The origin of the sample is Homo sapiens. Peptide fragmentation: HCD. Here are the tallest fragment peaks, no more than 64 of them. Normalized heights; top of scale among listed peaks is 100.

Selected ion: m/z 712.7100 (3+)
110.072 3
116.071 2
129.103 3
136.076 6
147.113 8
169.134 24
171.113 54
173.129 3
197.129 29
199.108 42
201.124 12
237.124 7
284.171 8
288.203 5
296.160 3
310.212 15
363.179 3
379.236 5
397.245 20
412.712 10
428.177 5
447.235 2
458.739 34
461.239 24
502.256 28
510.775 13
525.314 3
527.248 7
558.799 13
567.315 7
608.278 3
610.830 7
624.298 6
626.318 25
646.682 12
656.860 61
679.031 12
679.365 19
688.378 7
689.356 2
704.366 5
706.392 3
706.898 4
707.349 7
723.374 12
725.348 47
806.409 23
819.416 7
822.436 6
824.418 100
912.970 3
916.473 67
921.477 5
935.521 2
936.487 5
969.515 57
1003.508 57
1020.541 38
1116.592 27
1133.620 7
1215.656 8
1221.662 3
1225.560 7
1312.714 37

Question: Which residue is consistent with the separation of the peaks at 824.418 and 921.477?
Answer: Taking the difference yields 97.059, in agreement with proline (P), residue mass 97.053.

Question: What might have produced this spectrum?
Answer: TPPGGSEVVPVISPMYQLHK
Assignment confidence: fairly high

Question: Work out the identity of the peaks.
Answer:
ion	m/z
Imm-H	110.07
y1-H2O	129.10
Imm-Y	136.08
y1	147.11
internal VP-CO	169.13
a2	171.11
internal IS-CO	173.13
internal VP	197.13
b2	199.11
internal IS	201.12
y2	284.17
b3	296.16
internal PVI	310.21
internal PVIS	397.25
internal PGGSE	428.18
y7++	458.74
y8++	502.26
y4	525.31
internal PGGSEV	527.25
y9++	558.80
y18+++	646.68
y11++	656.86
y19+++	679.03
y19+++ isotope	679.37
y5	688.38
y12++	706.39
y12++ isotope	706.90
b8	725.35
b9-H2O	806.41
y6	819.42
b9	824.42
y7	916.47
b10	921.48
y18++	969.52
y8	1003.51
b11	1020.54
y9	1116.59
b12	1133.62
y10	1215.66
y11	1312.71